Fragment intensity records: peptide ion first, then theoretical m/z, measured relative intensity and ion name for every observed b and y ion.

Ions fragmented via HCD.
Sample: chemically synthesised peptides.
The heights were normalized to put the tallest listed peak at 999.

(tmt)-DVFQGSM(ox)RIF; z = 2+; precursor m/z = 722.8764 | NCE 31
166.086 110 y1
279.170 154 y2
345.197 999 b1
435.271 176 y3
444.266 560 b2
583.795 505 b8^2
591.334 944 b3
640.337 230 b9^2
719.393 790 b4
726.360 121 y6
776.414 362 b5
854.419 121 y7
863.446 505 b6
1001.487 165 y8
1010.481 77 b7
1100.556 187 y9

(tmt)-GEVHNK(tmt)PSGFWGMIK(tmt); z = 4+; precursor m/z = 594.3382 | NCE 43
245.184 10 y2^2
287.192 50 b1
326.684 240 b4^2
375.226 270 b6^3
376.276 999 y1
383.706 210 b5^2
407.577 20 b7^3
416.234 500 b2
436.587 30 b8^3
455.594 50 b9^3
489.360 529 y2
504.617 20 b10^3
515.303 450 b3
562.335 320 b6^2
585.651 60 b12^3
610.861 20 b7^2
620.400 140 y3
652.362 90 b4
654.377 30 b8^2
677.422 340 y4
682.888 100 b9^2
756.422 50 b10^2
766.405 60 b5
863.501 40 y5
877.973 20 b12^2

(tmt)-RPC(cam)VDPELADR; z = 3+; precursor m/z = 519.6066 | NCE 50
175.119 999 y1
193.639 70 b1^2
242.166 80 b2^2
290.146 60 y2
322.181 110 b3^2
361.183 100 y3
371.715 30 b4^2
386.271 100 b1
429.229 709 b5^2
474.267 230 y4
477.755 70 b6^2
483.324 330 b2
542.276 60 b7^2
603.310 100 y5
643.355 20 b3
700.362 410 y6
742.423 20 b4
815.389 10 y7
857.450 120 b5
1083.545 20 b7

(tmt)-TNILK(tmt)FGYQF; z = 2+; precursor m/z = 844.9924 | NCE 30
166.086 20 y1
294.145 80 y2
331.218 330 b1
445.261 320 b2
457.208 20 y3
514.847 659 b5^2
558.345 370 b3
588.381 470 b6^2
616.892 420 b7^2
661.298 40 y5
671.429 290 b4
698.424 669 b8^2
762.453 999 b9^2
1018.556 200 y6
1028.687 90 b5
1131.640 150 y7
1175.755 20 b6
1232.777 20 b7
1244.724 40 y8
1358.767 70 y9
1395.840 30 b8

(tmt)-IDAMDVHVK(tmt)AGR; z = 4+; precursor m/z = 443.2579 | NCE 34
175.119 190 y1
232.140 30 y2
299.526 450 y6^3
303.178 70 y3
330.721 490 y4^2
332.549 50 y7^3
343.254 110 b1
380.256 999 y5^2
448.785 629 y6^2
458.281 599 b2
498.319 180 y7^2
529.318 539 b3
555.833 220 y8^2
621.353 40 y9^2
656.872 20 y10^2
660.359 130 b4
714.385 50 y11^2
759.504 40 y5
775.386 829 b5
874.454 110 b6
896.563 10 y6

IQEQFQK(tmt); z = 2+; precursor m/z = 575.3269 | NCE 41
242.150 440 b2
371.193 70 b3
376.276 999 y1
504.334 599 y2
651.403 470 y3
779.461 180 y4
908.504 220 y5

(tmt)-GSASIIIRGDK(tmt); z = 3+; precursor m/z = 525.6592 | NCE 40
287.192 90 b1
352.716 50 y4^2
374.224 80 b2
376.276 639 y1
409.258 60 y5^2
445.261 170 b3
465.800 50 y6^2
491.303 100 y2
514.327 160 b8^2
522.342 30 y7^2
532.293 799 b4
542.837 20 b9^2
548.324 759 y3
565.858 80 y8^2
600.351 519 b10^2
601.377 110 y9^2
644.893 90 y10^2
645.377 999 b5
704.425 30 y4
758.461 400 b6
871.545 70 b7
930.593 20 y6

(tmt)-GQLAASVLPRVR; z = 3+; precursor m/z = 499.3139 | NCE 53
175.119 280 y1
264.174 40 y4^2
274.187 90 y2
287.192 300 b1
320.716 10 y5^2
415.250 999 b2
449.285 20 y8^2
527.341 90 y4
528.334 470 b3
599.371 310 b4
640.425 10 y5
670.409 140 b5
757.441 50 b6

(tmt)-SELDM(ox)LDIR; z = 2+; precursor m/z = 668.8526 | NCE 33
175.119 111 y1
288.203 999 y2
317.202 25 b1
446.245 49 b2
559.329 25 b3
663.349 37 y5
674.356 210 b4
821.391 25 b5
1049.502 136 b7
1162.586 12 b8

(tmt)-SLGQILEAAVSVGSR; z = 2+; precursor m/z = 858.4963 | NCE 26
175.119 300 y1
317.202 490 b1
319.172 280 y3
418.241 120 y4
430.286 689 b2
487.308 190 b3
505.273 420 y5
604.341 150 y6
615.366 619 b4
675.378 230 y7
728.450 789 b5
746.416 999 y8
841.534 559 b6
875.458 569 y9
970.577 859 b7
988.542 859 y10
1041.614 240 b8
1101.626 500 y11
1112.651 290 b9
1211.720 509 b10
1229.685 220 y12
1286.706 649 y13
1298.752 140 b11
1397.820 120 b12
1399.790 390 y14
1541.874 100 b14

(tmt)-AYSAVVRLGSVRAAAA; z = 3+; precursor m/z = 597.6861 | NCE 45
161.092 210 y2
232.129 10 y3
301.207 270 b1
303.166 20 y4
459.267 40 y5
464.271 200 b2
488.793 110 b7^2
535.825 20 y11^2
551.303 500 b3
558.336 70 y6
573.845 70 b9^2
585.359 40 y12^2
617.361 280 b10^2
620.878 20 y13^2
622.340 999 b4
645.368 90 y7
664.394 50 y14^2
666.896 150 b11^2
702.389 390 y8
721.408 460 b5
745.926 70 y15^2
815.473 300 y9
820.477 90 b6
1070.643 10 y11
1146.683 20 b9

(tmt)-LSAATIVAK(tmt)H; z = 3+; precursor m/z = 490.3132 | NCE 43
156.077 589 y1
257.171 50 y2^2
292.690 60 y3^2
342.224 30 y4^2
343.254 200 b1
430.286 280 b2
501.323 679 b3
513.335 260 y2
572.361 999 b4
584.372 390 y3
657.431 20 b9^2
673.408 949 b5
683.440 200 y4
786.492 140 b6
796.524 30 y5
885.561 60 b7
956.598 30 b8

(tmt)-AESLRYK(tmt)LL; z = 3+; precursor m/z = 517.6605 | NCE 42
132.102 160 y1
245.186 370 y2
301.207 250 b1
393.737 320 b5^2
430.250 649 b2
517.282 999 b3
561.366 290 y7^2
625.887 160 y8^2
630.366 340 b4
765.507 420 y4
949.530 210 b6

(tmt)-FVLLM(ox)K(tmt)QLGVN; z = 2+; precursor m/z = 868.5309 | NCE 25
377.239 100 b1
402.235 20 y4
476.307 130 b2
530.293 20 y5
589.391 110 b3
603.888 50 b6^2
667.917 150 b7^2
702.475 90 b4
724.459 440 b8^2
752.970 190 b9^2
802.504 999 b10^2
849.511 40 b5
887.551 50 y6
1034.587 40 y7
1147.671 30 y8
1206.768 10 b6
1260.755 30 y9
1359.823 20 y10